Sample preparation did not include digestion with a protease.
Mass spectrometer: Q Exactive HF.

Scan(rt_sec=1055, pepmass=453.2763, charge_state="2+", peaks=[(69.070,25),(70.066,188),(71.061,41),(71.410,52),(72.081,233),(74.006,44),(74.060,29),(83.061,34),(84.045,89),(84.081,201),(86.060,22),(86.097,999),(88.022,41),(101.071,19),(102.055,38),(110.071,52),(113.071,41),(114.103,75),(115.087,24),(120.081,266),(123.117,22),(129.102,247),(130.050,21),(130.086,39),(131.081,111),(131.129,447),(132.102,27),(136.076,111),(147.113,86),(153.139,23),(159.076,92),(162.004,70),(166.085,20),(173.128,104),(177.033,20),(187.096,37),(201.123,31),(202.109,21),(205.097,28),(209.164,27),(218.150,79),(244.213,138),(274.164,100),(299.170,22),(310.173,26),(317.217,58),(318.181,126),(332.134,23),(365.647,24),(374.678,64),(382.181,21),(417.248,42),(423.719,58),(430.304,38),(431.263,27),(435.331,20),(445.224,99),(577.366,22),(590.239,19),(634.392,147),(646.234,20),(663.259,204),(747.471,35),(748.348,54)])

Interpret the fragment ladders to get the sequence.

Precursor m/z 453.2763 at 2+ works out to 904.538 Da neutral mass.

Take water plus a proton (19.018) as the start and read the y series from the C-terminus:
y1 147.113: +128.095 = K
y2 218.150: +71.037 = A
y3 317.217: +99.067 = V
y4 430.304: +113.087 = L/I
y5 577.366: +147.062 = F
y6 634.392: +57.026 = G
y7 747.471: +113.079 = L/I
Taking the last y ion from MH+ leaves 158.07 = a mass that would fit A + S, or G + T

These steps get as far as (158.07 Da)LGFLVAK, leaving the gaps open. Leu and Ile weigh the same, so both are written L.

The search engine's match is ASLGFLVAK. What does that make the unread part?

158.07 Da is AS, whose residues add up to 158.069.
Calculated mass 904.538 Da; observed 904.538 Da.

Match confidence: 99%
Peak assignments: 147.113 (y1 +K), 218.150 (y2 +A), 317.217 (y3 +V), 430.304 (y4 +L), 577.366 (y5 +F), 634.392 (y6 +G), 747.471 (y7 +L), 159.076 (b2 +AS), 129.102 (y1-H2O), 130.086 (y1-NH3), 201.123 (y2-NH3), 131.081 (a2), 205.097 (GF internal), 318.181 (LGF internal), 417.248 (GFLV internal), 431.263 (LGFL internal), 72.081 (imm V), 84.081 (imm K-NH3), 86.097 (imm L/I), 120.081 (imm F)